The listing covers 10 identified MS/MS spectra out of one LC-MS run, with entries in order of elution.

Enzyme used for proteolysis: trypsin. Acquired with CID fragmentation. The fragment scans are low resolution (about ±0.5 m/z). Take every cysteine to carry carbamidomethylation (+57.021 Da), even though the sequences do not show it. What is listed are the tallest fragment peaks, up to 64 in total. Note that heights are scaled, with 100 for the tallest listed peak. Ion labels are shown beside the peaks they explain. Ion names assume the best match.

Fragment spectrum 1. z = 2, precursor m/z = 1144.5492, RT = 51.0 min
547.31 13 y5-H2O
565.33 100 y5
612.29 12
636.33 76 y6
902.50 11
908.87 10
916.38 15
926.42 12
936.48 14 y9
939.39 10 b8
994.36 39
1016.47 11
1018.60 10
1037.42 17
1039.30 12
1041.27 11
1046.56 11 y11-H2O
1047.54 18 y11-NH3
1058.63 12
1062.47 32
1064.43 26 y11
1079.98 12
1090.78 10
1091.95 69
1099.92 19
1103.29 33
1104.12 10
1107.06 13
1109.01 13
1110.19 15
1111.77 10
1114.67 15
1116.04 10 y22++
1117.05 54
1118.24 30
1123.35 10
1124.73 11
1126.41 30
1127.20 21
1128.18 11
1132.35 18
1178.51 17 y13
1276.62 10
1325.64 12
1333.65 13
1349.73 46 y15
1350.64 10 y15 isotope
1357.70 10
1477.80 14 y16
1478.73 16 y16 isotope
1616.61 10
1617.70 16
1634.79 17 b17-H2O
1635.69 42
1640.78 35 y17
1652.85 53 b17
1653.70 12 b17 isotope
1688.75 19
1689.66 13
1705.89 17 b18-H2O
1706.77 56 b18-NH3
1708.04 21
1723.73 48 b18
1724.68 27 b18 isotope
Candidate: GFQTTLYQGNGGGANSVAPGYTK
Reliability: 0.90

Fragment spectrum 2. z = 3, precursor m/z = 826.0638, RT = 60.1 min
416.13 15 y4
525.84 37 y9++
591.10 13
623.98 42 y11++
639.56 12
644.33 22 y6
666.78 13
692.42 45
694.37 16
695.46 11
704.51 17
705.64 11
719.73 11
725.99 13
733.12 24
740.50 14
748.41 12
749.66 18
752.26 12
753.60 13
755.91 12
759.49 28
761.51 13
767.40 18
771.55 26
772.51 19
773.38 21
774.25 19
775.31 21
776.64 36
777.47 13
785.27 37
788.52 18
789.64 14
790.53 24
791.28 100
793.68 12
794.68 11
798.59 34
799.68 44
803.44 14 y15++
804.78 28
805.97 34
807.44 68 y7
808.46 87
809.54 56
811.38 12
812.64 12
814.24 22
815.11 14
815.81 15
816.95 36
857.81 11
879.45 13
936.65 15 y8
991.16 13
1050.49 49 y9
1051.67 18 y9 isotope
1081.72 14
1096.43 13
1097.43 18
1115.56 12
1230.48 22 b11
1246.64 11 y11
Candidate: FKDGYM(+15.99)ISSGQPVNEYIDAAVR
Reliability: 0.90

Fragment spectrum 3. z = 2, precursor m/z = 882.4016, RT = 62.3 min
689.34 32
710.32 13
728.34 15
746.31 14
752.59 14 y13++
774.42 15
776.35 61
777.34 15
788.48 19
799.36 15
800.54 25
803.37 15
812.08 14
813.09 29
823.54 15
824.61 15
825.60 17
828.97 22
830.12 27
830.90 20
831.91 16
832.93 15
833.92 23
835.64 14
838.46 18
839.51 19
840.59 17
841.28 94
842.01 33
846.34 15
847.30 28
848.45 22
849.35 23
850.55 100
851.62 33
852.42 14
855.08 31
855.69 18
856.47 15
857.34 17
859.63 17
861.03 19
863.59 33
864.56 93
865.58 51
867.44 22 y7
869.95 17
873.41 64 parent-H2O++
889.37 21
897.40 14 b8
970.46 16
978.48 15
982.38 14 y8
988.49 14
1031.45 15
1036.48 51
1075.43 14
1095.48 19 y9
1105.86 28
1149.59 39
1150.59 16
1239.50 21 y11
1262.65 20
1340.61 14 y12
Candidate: YPYTGSLDCAM(+15.99)QTLK
Reliability: 0.99

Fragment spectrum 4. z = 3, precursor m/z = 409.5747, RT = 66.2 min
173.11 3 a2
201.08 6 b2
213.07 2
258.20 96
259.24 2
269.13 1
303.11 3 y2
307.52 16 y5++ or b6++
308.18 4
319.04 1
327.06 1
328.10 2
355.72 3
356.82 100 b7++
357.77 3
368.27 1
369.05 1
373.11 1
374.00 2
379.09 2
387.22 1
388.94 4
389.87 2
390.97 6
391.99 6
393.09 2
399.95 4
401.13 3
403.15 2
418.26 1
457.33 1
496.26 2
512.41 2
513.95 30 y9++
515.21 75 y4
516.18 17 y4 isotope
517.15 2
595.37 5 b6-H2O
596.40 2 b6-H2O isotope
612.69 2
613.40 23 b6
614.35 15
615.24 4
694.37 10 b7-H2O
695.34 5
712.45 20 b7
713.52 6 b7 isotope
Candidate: SILSLVVPDQR
Reliability: 0.99

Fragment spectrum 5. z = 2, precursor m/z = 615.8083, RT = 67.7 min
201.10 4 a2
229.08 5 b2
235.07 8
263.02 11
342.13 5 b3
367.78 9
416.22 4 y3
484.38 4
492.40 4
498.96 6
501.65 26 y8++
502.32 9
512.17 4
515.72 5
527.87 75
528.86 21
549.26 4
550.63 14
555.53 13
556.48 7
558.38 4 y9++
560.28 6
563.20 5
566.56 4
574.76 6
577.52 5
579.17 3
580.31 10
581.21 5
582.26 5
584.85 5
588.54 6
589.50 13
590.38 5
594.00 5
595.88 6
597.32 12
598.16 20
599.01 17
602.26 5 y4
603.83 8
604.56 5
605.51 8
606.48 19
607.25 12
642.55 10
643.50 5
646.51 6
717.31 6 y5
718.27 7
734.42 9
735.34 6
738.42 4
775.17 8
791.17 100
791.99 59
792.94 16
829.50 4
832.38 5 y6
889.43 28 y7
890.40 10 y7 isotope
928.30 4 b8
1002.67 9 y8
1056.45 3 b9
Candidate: DLLGDDWIQR
Reliability: 0.85
Runners-up: DILGDDWIQR (prob. 0.15)
The I/L forms fit the peaks equally well.

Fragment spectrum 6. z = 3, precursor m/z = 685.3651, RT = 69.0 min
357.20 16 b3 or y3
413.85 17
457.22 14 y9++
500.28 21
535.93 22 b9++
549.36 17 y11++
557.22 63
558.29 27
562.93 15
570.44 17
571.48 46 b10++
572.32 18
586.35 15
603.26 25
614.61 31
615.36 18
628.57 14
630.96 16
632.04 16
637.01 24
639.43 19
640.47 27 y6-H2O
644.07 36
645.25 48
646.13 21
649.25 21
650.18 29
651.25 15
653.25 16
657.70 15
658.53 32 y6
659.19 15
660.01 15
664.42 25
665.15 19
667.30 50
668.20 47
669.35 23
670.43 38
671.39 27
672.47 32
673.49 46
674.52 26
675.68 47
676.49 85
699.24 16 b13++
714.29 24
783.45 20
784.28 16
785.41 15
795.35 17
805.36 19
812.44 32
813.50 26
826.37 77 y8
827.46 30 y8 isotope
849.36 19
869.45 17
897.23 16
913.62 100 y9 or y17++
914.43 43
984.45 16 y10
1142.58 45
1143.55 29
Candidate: DLKPENFLLASPADDAPLK
Reliability: 0.90

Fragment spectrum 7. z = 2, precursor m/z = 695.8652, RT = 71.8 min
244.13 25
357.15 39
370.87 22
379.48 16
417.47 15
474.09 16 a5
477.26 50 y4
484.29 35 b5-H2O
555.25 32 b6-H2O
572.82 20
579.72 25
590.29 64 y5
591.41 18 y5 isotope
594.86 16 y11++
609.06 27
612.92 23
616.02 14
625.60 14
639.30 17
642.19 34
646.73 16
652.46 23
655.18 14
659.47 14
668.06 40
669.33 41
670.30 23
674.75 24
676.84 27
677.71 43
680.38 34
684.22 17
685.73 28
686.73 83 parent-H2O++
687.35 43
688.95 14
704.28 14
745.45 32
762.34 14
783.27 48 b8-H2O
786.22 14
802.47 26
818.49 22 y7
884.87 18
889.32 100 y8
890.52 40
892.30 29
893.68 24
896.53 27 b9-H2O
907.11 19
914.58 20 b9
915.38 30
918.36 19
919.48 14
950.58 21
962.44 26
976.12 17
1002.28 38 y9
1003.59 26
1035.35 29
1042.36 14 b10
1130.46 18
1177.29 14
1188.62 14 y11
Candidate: AMSVLADILQDSK
Reliability: 0.99

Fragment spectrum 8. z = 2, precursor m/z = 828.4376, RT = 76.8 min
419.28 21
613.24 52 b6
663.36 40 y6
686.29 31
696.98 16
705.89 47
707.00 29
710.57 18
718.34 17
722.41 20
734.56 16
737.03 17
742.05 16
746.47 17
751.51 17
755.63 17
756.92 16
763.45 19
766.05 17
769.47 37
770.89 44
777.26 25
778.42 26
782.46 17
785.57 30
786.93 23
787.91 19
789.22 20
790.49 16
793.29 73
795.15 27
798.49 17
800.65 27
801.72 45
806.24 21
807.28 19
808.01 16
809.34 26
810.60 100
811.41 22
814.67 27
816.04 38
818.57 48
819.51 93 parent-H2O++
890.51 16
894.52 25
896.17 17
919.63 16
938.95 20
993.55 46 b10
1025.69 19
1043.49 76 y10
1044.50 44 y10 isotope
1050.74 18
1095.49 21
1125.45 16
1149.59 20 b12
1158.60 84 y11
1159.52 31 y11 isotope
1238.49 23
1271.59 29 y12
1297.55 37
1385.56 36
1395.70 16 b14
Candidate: GVEVLDPLGLGVMDNK
Reliability: 0.99

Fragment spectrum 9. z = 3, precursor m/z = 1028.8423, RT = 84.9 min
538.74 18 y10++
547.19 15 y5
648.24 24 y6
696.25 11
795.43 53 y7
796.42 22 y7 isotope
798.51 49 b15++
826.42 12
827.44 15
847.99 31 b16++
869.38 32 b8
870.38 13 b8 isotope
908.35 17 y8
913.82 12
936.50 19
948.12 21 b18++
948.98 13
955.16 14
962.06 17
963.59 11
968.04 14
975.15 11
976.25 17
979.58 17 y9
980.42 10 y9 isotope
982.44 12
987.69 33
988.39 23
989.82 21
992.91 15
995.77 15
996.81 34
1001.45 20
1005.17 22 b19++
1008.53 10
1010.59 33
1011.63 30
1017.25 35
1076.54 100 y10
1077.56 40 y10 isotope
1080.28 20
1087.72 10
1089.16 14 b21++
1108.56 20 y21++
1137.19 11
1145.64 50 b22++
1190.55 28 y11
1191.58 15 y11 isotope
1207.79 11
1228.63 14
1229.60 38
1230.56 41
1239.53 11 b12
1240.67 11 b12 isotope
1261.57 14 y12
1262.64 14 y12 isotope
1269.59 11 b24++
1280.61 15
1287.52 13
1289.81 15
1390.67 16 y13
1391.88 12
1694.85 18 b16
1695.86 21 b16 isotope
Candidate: LFTGFSTDPTTADQLVEANPAIFTGSEVR
Reliability: 0.90

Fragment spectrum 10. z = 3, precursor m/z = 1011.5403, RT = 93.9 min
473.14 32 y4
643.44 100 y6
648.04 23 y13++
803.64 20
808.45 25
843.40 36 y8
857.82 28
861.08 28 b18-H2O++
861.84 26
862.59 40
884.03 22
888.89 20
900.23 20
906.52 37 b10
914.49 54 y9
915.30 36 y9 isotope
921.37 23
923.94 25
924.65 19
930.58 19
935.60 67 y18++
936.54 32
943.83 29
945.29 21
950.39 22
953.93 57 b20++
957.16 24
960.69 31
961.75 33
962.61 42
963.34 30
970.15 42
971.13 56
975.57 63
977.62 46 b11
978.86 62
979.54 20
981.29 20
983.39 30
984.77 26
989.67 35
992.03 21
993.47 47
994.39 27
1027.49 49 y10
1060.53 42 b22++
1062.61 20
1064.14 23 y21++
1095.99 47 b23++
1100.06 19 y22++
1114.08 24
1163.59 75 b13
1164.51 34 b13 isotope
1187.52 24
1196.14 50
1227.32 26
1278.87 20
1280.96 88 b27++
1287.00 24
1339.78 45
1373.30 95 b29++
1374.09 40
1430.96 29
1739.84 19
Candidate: QAGVPVIGLAAGEPDFDTPAVIAEAGINAIR
Reliability: 0.90